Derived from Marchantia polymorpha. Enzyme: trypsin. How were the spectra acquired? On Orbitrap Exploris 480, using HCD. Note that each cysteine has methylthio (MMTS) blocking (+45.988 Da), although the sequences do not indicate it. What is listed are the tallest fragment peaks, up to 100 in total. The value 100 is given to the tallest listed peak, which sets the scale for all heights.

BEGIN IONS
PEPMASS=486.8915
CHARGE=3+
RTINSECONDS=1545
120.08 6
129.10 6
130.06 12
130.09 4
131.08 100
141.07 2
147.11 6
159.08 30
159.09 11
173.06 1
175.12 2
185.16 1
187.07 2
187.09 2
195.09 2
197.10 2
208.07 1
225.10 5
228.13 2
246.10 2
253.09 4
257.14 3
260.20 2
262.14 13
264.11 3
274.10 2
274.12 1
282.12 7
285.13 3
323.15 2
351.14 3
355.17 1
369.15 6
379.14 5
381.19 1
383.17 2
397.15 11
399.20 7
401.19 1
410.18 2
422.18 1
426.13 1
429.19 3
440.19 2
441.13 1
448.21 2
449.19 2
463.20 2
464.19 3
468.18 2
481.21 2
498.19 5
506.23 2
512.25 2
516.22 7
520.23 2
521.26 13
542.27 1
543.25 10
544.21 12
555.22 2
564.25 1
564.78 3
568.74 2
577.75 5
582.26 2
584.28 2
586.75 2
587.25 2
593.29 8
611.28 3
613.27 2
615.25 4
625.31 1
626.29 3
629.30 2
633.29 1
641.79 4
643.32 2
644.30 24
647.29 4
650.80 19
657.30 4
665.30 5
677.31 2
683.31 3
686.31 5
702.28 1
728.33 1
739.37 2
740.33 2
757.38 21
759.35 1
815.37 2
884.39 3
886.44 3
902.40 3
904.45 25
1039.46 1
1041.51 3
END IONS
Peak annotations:
mz,ion
120.08,immonium F
129.10,y1-H2O
130.09,y1-NH3
131.08,a2
141.07,b2-H2O
147.11,y1
159.08,b2
173.06,int. DG
187.07,int. AD
197.10,int. SH-CO
225.10,int. SH
253.09,int. HD
257.14,int. HF-CO
262.14,y2
264.11,int. GSH-H2O
274.10,b3
282.12,int. GSH
285.13,int. HF
381.19,y3-H2O
383.17,int. TGSH
397.15,int. DGSH
399.20,y3
429.19,int. GSHF
481.21,parent-NH3+++
512.25,y9-H2O++
521.26,y9++
543.25,y5
555.22,b6
564.78,y10++
584.28,y11-H2O++
593.29,y11++
626.29,y6-H2O
641.79,y12-H2O++
644.30,y6
650.80,y12++
677.31,y13-H2O++
686.31,y13++
702.28,b7
739.37,y7-H2O
757.38,y7
815.37,b8
886.44,y8-H2O
904.45,y8
1041.51,y9
Suggested sequence: SADGSHFITGSHDK
Estimated confidence: firm, 99%
Modified residues: none
Theoretical neutral mass: 1457.6535 Da
Precursor error: -0.6 ppm
Bond coverage: 12 of 13
Source protein: Eukaryotic translation initiation factor 3 subunit I (AXG93_4022s1010, A0A176VZ51)
Residues: 200-213
Protein's organism: Marchantia polymorpha
Precursor neutral mass: 1457.653 Da
Order not shown by the fragments: G10-S11